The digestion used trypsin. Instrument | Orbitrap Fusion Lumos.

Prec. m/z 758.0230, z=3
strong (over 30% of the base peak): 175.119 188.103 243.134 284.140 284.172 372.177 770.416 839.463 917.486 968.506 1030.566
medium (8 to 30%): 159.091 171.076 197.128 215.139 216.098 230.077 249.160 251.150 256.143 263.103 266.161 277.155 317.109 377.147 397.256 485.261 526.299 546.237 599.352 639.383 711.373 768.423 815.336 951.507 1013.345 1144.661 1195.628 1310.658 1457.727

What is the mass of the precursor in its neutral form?
That works out to 2271.047 Da: (m/z − 1.00728) × 3.

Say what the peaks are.
284.17 [y_2 +HK]; 397.26 [y_3 +I]; 526.30 [y_4 +E]; 639.38 [y_5 +I]; 768.42 [y_6 +E]; 839.46 [y_7 +A]; 968.51 [y_8 +E]; 1195.63 [y_10 +NL]; 1310.66 [y_11 +D]; 1457.73 [y_12 +F]; 216.10 [b_2 +NT]; 815.34 [b_7]; 266.16 [y_2-H2O]; 188.10 [a_2]; 317.11 [SND internal]; 372.18 [EIE internal]; 377.15 [FDN internal]; 485.26 [EIEI internal]; 546.24 [DPWF internal]; 159.09 [W immonium]

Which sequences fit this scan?
NTSNDPWFDNLEAEIEIHK
Probability: 99%